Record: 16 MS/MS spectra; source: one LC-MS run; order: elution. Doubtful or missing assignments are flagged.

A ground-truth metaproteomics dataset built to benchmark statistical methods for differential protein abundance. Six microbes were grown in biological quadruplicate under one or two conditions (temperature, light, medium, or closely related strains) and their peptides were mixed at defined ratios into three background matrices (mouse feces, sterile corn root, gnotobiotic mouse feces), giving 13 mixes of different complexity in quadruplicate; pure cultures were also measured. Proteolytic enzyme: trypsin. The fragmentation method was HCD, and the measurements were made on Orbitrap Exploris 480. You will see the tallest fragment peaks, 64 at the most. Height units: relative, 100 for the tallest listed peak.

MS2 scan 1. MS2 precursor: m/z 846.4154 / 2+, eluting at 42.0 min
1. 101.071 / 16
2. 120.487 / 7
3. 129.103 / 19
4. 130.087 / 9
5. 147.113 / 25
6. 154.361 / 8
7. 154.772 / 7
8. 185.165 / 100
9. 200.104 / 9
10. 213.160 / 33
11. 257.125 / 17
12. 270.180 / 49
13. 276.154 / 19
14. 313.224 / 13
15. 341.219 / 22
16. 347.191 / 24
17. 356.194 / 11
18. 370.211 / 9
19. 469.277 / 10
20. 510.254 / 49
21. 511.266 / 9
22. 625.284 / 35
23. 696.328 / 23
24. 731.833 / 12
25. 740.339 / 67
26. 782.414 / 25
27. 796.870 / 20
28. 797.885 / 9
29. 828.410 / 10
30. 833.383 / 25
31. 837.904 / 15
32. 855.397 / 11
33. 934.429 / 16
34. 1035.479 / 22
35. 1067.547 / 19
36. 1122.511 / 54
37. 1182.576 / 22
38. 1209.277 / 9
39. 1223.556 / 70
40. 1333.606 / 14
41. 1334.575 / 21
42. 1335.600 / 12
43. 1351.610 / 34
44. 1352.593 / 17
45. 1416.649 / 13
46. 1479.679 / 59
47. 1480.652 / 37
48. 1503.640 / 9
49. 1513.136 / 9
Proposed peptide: [Acetyl]-MRLHSGVFPDYAEK
Chance of being right: 55%
Labelled peaks: 147.113: y1, 276.154: y2, 347.191: y3, 510.254: y4, 625.284: y5, 1067.547: b9, 1182.576: b10, 1416.649: b12, 129.103: y1-H2O, 130.087: y1-NH3, 837.904: prec-NH3++

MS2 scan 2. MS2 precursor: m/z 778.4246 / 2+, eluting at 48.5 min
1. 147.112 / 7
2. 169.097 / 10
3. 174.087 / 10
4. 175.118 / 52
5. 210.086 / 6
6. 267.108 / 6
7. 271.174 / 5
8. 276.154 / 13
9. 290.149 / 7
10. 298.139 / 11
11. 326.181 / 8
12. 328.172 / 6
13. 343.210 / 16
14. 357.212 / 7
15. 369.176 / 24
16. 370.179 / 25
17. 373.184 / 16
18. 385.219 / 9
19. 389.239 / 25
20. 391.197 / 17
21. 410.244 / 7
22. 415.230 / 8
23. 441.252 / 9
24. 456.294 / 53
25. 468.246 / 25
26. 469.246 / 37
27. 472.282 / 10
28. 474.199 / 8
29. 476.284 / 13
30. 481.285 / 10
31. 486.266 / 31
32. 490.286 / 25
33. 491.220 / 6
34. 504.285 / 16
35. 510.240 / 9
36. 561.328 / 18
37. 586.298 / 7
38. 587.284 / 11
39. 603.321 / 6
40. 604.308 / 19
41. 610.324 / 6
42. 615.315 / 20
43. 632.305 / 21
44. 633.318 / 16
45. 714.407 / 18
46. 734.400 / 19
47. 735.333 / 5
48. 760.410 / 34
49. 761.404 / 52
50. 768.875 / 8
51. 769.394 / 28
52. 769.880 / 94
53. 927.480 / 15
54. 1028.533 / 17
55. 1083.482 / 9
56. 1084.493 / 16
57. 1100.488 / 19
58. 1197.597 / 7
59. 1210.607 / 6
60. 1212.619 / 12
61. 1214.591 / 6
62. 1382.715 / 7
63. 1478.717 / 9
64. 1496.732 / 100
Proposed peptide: unknown

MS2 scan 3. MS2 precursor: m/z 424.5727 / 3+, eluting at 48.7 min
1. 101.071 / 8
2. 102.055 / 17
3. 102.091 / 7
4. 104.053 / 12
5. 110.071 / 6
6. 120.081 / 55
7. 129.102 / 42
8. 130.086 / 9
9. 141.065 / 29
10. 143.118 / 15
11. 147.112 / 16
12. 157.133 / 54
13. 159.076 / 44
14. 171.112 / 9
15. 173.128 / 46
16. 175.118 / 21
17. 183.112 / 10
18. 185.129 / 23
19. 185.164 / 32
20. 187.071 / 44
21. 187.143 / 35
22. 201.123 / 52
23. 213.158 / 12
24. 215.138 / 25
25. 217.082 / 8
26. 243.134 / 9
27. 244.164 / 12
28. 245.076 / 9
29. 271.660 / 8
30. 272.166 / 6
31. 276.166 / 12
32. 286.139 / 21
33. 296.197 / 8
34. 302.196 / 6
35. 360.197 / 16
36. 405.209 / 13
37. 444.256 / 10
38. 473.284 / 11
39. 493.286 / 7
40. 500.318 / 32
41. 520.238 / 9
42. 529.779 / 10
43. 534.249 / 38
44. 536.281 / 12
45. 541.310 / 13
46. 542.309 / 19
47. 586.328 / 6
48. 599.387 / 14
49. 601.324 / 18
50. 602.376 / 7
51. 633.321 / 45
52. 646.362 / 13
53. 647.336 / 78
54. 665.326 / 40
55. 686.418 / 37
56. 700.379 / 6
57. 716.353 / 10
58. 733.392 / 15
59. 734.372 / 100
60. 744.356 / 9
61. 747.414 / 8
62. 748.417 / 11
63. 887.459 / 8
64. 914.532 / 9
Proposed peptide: unidentified

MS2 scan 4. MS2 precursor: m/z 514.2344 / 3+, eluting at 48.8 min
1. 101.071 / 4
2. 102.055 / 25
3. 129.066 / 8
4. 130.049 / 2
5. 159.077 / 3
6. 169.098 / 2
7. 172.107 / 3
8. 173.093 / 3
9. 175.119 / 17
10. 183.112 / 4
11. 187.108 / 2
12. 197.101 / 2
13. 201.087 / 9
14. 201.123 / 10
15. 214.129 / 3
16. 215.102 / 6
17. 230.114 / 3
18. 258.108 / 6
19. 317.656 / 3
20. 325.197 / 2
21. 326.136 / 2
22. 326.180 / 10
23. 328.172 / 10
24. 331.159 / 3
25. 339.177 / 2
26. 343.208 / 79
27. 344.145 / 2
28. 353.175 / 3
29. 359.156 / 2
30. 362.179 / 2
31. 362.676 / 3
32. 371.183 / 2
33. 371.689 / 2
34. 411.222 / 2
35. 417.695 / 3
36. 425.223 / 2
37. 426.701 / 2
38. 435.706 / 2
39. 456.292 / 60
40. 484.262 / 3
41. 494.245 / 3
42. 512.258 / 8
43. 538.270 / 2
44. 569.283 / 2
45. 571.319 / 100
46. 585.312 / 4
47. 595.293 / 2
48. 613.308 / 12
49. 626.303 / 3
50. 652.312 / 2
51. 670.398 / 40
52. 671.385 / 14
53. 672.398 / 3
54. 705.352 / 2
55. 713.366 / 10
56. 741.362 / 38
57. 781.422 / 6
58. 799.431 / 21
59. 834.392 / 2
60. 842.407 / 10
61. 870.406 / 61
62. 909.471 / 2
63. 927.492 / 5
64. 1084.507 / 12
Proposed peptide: unassigned
Seems to contain ions of: GRNPSTGAEVDIPAR (3+), giving 175.119: y1, 214.129: b2, 328.172: b3, 343.208: y3, 425.223: b4, 456.292: y4, 512.258: b5, 571.319: y5, 613.308: b6, 741.362: b8, 799.431: y7, 870.406: b9, 927.492: y9, 1084.507: b11

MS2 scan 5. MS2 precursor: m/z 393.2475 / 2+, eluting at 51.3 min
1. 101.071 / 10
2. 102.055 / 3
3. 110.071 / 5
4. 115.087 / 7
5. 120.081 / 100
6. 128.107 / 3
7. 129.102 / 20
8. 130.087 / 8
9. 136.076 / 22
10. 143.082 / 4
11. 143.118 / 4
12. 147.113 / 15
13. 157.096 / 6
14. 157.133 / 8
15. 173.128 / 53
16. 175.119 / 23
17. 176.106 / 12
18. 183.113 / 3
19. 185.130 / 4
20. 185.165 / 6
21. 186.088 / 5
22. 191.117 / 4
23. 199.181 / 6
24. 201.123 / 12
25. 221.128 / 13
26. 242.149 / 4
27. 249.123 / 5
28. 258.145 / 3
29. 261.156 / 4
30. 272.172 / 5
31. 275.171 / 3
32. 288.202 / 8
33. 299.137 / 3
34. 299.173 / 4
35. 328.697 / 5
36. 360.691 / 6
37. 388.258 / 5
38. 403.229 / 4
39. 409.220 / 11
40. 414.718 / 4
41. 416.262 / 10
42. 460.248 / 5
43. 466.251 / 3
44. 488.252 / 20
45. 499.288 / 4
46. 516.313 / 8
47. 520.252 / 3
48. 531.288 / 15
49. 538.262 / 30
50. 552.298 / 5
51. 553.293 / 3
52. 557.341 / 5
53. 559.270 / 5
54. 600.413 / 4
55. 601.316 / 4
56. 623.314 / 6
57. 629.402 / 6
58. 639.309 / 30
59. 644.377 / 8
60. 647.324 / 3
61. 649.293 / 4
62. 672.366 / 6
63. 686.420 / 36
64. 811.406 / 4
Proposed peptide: VGLQLQK
Chance of being right: 90%
Labelled peaks: 147.113: y1, 275.171: y2, 388.258: y3, 516.313: y4, 629.402: y5, 686.420: y6, 157.096: b2, 130.087: y1-NH3, 258.145: y2-NH3, 499.288: y4-NH3, 129.102: a2, 101.071: immonium Q

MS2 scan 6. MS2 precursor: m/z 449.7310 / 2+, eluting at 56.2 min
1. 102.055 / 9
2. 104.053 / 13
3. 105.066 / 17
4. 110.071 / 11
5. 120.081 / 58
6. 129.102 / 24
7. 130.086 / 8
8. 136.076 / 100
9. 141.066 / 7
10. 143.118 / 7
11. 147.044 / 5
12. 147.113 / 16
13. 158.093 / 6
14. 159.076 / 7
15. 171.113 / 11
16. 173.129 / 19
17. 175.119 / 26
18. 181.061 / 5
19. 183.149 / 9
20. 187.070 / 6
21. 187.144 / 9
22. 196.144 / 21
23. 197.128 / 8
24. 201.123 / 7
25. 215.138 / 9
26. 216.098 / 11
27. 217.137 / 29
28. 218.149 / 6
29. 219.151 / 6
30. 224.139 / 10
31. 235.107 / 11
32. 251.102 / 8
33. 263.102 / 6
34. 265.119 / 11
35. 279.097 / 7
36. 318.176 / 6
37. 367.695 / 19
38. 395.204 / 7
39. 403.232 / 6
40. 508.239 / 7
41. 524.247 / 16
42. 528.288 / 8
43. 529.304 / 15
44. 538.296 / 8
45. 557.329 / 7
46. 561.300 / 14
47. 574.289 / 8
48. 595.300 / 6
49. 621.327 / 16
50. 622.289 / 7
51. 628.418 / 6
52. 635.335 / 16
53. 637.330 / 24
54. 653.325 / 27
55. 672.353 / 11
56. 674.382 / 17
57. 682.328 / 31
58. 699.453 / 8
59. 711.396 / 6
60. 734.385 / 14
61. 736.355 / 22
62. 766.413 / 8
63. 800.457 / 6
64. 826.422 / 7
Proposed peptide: no reliable match

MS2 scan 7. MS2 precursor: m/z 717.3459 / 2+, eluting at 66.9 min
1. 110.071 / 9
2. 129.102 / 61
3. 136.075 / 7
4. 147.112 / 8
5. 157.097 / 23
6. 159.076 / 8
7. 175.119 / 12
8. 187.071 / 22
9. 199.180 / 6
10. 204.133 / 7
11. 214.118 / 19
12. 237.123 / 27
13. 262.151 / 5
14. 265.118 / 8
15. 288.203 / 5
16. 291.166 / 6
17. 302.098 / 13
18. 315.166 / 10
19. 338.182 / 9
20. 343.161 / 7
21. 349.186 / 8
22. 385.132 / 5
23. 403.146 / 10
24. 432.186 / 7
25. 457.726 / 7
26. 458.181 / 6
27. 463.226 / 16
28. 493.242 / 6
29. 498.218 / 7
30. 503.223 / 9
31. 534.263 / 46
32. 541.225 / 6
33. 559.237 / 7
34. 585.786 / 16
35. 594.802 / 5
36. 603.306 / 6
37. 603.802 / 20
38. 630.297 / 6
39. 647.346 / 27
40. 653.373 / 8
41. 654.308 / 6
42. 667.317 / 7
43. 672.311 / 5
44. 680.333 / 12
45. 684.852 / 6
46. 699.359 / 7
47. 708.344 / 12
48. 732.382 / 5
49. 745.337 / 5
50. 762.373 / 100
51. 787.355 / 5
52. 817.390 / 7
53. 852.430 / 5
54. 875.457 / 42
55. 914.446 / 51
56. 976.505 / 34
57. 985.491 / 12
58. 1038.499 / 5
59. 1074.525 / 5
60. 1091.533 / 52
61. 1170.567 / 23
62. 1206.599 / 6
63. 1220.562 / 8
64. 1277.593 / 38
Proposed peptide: unassigned

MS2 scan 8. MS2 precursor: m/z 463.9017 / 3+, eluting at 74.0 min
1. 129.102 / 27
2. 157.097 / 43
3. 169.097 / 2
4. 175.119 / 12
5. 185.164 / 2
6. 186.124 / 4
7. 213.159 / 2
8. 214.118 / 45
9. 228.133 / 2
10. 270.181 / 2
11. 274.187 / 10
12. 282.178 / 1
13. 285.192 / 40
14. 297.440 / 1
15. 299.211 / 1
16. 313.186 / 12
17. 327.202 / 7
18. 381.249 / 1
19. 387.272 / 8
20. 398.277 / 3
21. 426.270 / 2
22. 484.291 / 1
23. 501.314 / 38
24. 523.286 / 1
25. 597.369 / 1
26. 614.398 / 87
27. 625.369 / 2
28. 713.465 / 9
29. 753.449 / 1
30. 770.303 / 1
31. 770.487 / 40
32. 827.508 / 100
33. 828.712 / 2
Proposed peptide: unassigned
Seems to contain ions of: VGGVLNIVR (2+), giving 157.097: b2, 175.119: y1, 214.118: b3, 274.187: y2, 313.186: b4, 387.272: y3, 426.270: b5, 501.314: y4, 614.398: y5, 713.465: y6, 770.487: y7, 827.508: y8

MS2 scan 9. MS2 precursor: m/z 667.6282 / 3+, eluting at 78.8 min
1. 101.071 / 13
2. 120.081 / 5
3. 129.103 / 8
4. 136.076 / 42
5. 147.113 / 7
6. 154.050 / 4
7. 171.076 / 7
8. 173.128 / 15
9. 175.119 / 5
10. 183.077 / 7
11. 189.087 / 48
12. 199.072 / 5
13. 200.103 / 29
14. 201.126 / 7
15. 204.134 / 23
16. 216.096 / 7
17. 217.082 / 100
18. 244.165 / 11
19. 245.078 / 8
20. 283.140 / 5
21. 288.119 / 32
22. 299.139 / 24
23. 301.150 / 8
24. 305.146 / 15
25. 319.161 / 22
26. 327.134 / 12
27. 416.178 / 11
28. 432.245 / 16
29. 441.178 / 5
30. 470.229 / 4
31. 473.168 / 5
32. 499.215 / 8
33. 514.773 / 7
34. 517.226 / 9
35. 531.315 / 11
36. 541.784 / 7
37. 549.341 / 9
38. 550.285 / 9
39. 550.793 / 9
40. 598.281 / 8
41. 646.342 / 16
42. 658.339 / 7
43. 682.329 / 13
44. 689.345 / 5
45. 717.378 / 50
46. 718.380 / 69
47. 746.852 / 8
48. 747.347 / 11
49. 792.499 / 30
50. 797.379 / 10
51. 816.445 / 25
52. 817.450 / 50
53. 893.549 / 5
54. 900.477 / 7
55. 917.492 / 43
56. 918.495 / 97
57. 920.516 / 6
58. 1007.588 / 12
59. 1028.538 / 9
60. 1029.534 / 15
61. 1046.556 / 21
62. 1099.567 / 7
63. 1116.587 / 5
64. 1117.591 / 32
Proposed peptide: EDYTEGAFAGRDDVNWR
Chance of being right: 75%
Labelled peaks: 175.119: y1, 689.345: y5, 682.329: y12++, 746.852: y13++, 797.379: y14++, 245.078: b2, 217.082: a2, 120.081: immonium F, 136.076: immonium Y, 747.347: y13++ iso1
Apparently also in the isolation window: SEAQTVADVLDGK (2+), giving 147.113: y1, 204.134: y2, 288.119: b3, 319.161: y3, 416.178: b4, 432.245: y4, 517.226: b5, 531.315: y5, 646.342: y6, 717.378: y7, 816.445: y8, 917.492: y9, 1116.587: y11

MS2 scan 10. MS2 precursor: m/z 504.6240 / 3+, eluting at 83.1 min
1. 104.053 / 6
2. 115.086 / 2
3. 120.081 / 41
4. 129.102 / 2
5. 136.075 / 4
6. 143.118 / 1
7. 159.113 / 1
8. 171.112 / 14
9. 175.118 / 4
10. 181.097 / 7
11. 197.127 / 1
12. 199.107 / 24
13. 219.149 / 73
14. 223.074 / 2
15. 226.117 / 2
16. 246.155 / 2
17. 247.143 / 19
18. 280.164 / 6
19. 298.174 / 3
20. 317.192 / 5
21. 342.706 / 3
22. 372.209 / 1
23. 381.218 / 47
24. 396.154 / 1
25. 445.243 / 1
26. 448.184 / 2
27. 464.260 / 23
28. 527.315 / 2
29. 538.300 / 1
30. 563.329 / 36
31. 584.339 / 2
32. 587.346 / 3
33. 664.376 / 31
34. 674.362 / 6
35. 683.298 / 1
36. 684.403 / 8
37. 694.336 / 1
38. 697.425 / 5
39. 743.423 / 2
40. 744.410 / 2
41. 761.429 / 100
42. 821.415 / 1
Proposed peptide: GLKVEGIMPGGLNVK
Chance of being right: 85%
Labelled peaks: 587.346: y6, 684.403: y7, 342.706: y7++, 171.112: b2, 527.315: b5, 584.339: b6, 697.425: b7, 129.102: y1-H2O, 143.118: a2, 104.053: immonium M
Apparently also in the isolation window: FVPTVFAAR (2+), giving 175.118: y1, 246.155: y2, 247.143: b2, 317.192: y3, 445.243: b4, 464.260: y4, 563.329: y5, 664.376: y6, 761.429: y7

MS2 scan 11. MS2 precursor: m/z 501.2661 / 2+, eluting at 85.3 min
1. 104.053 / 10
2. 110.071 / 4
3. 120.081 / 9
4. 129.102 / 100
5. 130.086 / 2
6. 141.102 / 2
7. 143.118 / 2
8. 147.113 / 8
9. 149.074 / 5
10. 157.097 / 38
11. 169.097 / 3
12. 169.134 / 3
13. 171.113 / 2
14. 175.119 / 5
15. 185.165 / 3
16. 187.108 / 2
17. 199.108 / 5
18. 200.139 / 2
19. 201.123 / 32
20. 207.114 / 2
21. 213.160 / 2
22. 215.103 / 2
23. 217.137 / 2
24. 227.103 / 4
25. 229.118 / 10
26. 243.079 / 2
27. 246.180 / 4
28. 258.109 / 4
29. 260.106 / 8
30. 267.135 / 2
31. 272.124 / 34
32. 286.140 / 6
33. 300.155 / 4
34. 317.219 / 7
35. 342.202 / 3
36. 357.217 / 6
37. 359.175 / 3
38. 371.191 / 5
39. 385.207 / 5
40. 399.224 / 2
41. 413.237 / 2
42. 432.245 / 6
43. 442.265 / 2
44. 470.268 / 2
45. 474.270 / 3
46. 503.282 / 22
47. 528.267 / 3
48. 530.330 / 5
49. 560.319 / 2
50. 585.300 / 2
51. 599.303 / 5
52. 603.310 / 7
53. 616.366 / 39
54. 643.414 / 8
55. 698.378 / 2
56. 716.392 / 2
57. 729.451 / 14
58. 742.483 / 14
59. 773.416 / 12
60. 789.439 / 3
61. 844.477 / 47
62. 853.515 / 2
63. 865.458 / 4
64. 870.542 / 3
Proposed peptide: DLGLELEGR
Chance of being right: 75%
Labelled peaks: 175.119: y1, 474.270: y4, 603.310: y5, 716.392: y6, 773.416: y7, 229.118: b2, 286.140: b3, 399.224: b4, 528.267: b5, 585.300: y5-H2O, 698.378: y6-H2O, 201.123: a2
Apparently also in the isolation window: GVDILADAVK (2+), giving 147.113: y1, 157.097: b2, 246.180: y2, 272.124: b3, 317.219: y3, 385.207: b4, 432.245: y4, 503.282: y5, 616.366: y6, 729.451: y7, 844.477: y8

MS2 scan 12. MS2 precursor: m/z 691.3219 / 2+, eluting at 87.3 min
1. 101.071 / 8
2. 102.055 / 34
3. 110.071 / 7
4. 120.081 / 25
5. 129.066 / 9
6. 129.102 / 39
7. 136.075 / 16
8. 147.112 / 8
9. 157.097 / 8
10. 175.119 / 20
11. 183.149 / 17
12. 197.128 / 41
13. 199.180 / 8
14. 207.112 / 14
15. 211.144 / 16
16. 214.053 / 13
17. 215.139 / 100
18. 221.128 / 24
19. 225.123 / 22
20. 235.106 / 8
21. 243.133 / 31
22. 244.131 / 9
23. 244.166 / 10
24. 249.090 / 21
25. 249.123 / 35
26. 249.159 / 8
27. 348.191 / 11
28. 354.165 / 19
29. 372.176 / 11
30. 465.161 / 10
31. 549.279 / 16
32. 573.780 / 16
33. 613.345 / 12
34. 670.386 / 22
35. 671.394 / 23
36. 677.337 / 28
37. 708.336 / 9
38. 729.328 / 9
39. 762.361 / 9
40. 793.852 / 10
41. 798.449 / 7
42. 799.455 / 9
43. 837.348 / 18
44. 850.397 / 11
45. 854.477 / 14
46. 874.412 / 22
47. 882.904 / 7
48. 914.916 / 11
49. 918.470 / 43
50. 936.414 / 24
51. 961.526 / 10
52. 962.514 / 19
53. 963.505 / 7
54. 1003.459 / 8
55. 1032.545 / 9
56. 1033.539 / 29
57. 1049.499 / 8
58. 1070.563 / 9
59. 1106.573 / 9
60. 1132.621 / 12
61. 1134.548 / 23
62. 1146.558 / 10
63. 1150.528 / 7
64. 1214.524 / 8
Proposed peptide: LFSAGGSGAGGGSGSGR
Chance of being right: 25%
Also possible: YVTSPEAQEMAR 5%
Labelled peaks for the first candidate: 175.119: y1, 762.361: y10, 348.191: b3, 677.337: b8, 1150.528: b15, 120.081: immonium F

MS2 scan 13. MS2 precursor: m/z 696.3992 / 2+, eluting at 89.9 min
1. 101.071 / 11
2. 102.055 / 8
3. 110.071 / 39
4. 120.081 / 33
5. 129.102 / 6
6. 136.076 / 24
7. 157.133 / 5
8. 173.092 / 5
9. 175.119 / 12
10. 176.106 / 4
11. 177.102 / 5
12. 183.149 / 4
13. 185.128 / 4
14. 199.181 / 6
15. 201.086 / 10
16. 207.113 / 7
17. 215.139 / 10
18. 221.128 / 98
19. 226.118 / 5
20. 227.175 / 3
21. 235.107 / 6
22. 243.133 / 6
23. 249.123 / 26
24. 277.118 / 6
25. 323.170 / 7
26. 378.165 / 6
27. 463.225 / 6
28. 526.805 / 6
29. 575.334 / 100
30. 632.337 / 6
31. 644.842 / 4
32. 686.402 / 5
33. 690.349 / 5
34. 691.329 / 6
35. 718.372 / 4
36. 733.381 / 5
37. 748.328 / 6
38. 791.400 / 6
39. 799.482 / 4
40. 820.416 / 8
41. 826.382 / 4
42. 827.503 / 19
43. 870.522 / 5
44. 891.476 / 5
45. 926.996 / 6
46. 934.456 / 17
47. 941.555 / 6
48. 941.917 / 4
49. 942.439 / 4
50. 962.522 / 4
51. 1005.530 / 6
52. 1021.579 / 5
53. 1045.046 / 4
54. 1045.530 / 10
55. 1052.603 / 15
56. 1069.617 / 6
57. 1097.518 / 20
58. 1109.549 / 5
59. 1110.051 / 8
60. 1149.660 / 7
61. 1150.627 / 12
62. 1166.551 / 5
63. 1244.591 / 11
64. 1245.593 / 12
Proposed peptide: ELPPQPETVILR
Chance of being right: 55%
Labelled peaks: 175.119: y1, 827.503: y7, 1052.603: y9, 526.805: y9++, 1149.660: y10, 575.334: y10++, 243.133: b2, 791.400: b7, 102.055: a1, 215.139: a2, 323.170: int(PPQ), 101.071: immonium Q
Apparently also in the isolation window: TFEALEGANRPIVHFYNSTSELQR (4+), giving 249.123: b2, 378.165: b3, 632.337: y5, 691.329: b6, 733.381: y6, 820.416: y7, 934.456: y8, 1097.518: y9, 1244.591: y10

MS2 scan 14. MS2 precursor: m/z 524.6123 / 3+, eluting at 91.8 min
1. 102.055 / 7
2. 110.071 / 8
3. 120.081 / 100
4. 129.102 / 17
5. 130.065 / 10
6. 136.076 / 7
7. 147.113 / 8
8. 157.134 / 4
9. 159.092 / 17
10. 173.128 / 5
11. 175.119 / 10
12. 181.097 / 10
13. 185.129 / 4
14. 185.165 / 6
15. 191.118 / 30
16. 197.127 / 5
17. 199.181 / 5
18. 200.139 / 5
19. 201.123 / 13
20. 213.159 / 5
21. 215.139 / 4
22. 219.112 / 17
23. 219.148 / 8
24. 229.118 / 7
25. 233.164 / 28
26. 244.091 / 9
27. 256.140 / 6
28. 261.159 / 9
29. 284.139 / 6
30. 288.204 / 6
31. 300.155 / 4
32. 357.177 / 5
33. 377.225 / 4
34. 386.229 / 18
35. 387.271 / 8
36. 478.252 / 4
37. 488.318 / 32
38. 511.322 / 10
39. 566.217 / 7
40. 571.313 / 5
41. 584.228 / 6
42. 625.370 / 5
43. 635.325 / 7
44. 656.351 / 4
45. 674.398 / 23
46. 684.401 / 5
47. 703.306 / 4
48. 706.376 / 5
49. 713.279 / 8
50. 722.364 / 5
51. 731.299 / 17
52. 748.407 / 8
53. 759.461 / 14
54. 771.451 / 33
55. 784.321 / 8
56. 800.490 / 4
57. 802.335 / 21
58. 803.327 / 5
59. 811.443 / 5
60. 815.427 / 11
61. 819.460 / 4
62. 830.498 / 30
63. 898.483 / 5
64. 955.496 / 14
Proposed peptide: unassigned

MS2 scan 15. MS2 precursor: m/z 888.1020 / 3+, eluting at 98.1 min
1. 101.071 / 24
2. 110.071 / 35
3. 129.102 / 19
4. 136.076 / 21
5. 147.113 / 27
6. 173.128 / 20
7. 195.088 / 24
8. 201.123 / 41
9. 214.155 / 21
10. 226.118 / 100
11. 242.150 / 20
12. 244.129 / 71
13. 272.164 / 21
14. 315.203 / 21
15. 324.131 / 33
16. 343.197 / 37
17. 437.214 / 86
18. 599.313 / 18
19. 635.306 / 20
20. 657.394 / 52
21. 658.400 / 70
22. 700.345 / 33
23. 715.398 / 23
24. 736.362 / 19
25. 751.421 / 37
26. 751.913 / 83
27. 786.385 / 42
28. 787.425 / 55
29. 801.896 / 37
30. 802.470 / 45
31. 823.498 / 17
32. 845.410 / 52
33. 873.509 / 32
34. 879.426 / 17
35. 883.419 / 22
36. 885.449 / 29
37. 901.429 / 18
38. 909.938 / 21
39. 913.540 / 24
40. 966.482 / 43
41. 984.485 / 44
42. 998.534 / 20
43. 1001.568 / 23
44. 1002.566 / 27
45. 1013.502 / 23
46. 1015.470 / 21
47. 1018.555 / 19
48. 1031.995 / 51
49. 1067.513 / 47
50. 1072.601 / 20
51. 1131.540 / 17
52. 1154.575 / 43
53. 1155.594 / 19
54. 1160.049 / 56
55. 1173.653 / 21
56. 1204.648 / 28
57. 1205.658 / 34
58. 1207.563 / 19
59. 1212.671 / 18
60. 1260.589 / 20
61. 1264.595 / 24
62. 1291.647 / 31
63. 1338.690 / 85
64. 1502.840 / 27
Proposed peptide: unassigned
Seems to contain ions of: GSVVGQAMLESPDVHGITFTGSTGTGR (3+), giving 244.129: b3, 343.197: b4, 599.313: b7, 635.306: y7, 736.362: y8, 1154.575: y12, 1291.647: y13

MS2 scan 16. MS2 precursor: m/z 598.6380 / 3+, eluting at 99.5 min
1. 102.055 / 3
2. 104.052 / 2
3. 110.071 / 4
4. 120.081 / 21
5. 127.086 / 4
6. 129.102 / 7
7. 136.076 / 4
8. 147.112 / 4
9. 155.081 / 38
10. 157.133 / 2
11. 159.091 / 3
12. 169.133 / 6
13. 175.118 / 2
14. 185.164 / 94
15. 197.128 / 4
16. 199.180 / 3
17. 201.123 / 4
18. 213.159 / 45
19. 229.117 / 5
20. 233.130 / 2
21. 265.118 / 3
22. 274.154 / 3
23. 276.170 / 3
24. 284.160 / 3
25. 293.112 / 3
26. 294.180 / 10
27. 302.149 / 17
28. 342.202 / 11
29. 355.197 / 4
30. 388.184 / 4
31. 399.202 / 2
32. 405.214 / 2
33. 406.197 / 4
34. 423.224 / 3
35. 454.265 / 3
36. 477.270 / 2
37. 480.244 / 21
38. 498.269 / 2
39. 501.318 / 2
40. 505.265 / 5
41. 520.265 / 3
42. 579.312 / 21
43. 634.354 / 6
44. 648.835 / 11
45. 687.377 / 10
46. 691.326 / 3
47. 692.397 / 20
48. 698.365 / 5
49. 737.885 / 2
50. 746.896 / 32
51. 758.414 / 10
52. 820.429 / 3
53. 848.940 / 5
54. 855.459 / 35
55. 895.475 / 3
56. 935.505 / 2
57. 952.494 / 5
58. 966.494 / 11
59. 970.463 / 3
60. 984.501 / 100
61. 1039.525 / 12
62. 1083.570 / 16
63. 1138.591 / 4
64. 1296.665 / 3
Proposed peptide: unassigned
Seems to contain ions of: LVEYLVGEFK (2+), giving 147.112: y1, 213.159: b2, 294.180: y2, 342.202: b3, 423.224: y3, 480.244: y4, 505.265: b4, 579.312: y5, 692.397: y6, 855.459: y7, 984.501: y8, 1083.570: y9